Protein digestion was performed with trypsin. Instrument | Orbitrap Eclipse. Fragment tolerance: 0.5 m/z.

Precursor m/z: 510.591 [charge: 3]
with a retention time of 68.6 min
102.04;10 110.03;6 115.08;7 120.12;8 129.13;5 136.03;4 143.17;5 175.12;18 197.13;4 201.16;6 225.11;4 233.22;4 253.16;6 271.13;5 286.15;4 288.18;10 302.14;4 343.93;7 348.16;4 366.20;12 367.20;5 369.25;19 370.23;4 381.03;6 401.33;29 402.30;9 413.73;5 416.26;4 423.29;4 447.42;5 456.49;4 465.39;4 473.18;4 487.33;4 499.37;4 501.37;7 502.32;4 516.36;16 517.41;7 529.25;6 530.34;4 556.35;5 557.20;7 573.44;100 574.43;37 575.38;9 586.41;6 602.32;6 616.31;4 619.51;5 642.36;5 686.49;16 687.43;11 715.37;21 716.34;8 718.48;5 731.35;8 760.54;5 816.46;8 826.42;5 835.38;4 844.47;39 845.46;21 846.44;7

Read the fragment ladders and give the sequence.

Taking the precursor at m/z 510.591 with its charge of 3+, we get a neutral mass of 1528.751 Da.

The y series goes from the C-terminus, and its starting value is water plus a proton (19.018):
y1 175.12: +156.10 = R
y2 288.18: +113.06 = L/I
y3 401.33: +113.15 = L/I
y4 516.36: +115.03 = D
y5 573.44: +57.08 = G
y6 686.49: +113.05 = L/I
From the end of the y ladder to the whole peptide (MH+): 843.27 = a gap that this step does not resolve

b series, N-terminal residue first, counted from a proton (1.007):
b? 366.20: +365.19 = a gap that this step does not resolve
b? 529.25: +163.05 = Y
b? 586.41: +57.16 = G
b? 715.37: +128.96 = E
b? 844.47: +129.10 = E

The steps fix <365.19>YGEELGDLLR, where a mass stands for residues that they leave open. Any L could be I.

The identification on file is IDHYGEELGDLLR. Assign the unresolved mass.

The gap of 365.19 is IDH, calculated 365.170.
Calculated mass 1528.752 Da; observed 1528.751 Da.

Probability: 0.99
Labelled peaks:
- 573.44: y5
- 844.47: b7
- 574.43: y5+i
- 401.33: y3
- 715.37: b6
- 845.46: b7+i
- 175.12: y1
- 516.36: y4
- 686.49: y6
- 366.20: b3
- 288.18: y2
- 402.30: y3+i
- 716.34: b6+i
- 517.41: y4+i
- 343.93: y6^2
- 529.25: b4
- 110.03: imm H
- 586.41: b5
- 826.42: b7-H2O
- 136.03: imm Y
- 348.16: b3-H2O